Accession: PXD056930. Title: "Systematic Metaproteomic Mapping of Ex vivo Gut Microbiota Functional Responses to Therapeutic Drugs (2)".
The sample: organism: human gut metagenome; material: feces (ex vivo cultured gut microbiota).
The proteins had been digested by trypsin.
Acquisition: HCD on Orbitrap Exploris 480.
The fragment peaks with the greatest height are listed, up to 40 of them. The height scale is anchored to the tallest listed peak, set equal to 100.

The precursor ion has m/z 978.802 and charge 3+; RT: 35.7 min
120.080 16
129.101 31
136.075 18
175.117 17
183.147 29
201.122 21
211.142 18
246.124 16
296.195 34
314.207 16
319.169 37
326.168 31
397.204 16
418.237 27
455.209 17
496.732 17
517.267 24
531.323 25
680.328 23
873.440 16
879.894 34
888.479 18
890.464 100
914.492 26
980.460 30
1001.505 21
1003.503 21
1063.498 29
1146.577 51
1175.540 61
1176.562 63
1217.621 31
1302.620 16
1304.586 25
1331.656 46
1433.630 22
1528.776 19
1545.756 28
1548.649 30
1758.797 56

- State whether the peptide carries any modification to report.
  No modifications to list.

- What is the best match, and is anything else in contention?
  FTKTEAEANALPLDEEGDDEEVIVGSR
Match confidence: near certain, 99%

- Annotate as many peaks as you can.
  b11 (1176.56); y11 (1175.54); y16 (1758.80); y3 (319.17); y16^2+ (879.89); internal PLD (326.17); y14 (1548.65); b10 (1063.50); y4 (418.24); y12 (1304.59); y5 (531.32); y13 (1433.63); y9 (1003.50); y8 (888.48); y1 (175.12); b9^2+ (496.73); internal PLDE (455.21); imm. F (120.08)
Further peaks fit a co-eluting peptide: LSIVDVNAGAQPLYNQQK (2+), giving b2 (201.12); b3 (314.21); y4 (517.27); y5 (680.33); y7 (890.46); y10 (1146.58); y11 (1217.62); y12 (1331.66); y14 (1545.76)